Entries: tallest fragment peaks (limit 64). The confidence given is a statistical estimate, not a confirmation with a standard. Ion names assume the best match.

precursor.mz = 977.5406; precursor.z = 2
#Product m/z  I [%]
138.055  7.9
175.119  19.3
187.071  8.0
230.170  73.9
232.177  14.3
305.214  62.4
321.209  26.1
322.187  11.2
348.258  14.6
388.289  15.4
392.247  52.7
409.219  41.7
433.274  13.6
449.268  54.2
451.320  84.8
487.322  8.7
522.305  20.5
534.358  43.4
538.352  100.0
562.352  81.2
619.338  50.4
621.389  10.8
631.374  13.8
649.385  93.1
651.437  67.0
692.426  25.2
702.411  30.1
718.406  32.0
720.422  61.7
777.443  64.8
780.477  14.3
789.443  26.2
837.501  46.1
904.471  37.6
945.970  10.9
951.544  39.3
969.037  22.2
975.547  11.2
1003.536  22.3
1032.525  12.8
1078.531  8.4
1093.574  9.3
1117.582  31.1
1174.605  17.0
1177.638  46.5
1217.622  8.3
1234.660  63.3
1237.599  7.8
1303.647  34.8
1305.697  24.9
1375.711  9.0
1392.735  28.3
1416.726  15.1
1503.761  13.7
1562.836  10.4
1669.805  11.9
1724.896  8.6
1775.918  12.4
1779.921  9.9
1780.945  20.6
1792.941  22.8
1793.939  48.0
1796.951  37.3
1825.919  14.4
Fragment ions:
- y2, 538.35
- b4, 649.39
- y1, 451.32
- b3, 562.35
- y3, 651.44
- b6, 777.44
- y9, 1234.66
- intact tag, 305.21
- b5, 720.42
- b2, 449.27
- b1, 392.25
- y8, 1177.64
- y5, 837.50
- a3, 534.36
- y6, 951.54
- b11, 1303.65
- b9, 1117.58
- b5-H2O, 702.41
- y11, 1392.74
- a5, 692.43
- y10, 1305.70
- b8, 1003.54
- b10, 1174.61
- b12, 1416.73
- y4, 780.48
- b4-H2O, 631.37
- b13, 1503.76
- a8, 975.55
- a4, 621.39
- y13, 1562.84
- y11-NH3, 1375.71
- int(GE), 187.07
Putative peptide: (+304.21)-SGLSAGPENGELSK(+304.21)
Confidence: almost certain, 99%
Alternative assignments: none found
Chemical formula: C71[13C]14H142N18[15N]4O29
Mass error: +0.1 ppm
Share of listed intensity explained: 65%
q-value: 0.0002
Source protein: Signal recognition particle receptor subunit alpha (Srpra, Q9DBG7)
Position in protein: 192-205
Order not shown by the fragments: P7-E8

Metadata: The material is from Mus musculus. Sample conditions: strain: C57BL/6J; genotype: wild type; mixed in run: ages 6, 15, 24 and 30 months. The protease here was trypsin. Mass spectrometer used: Orbitrap Fusion Lumos.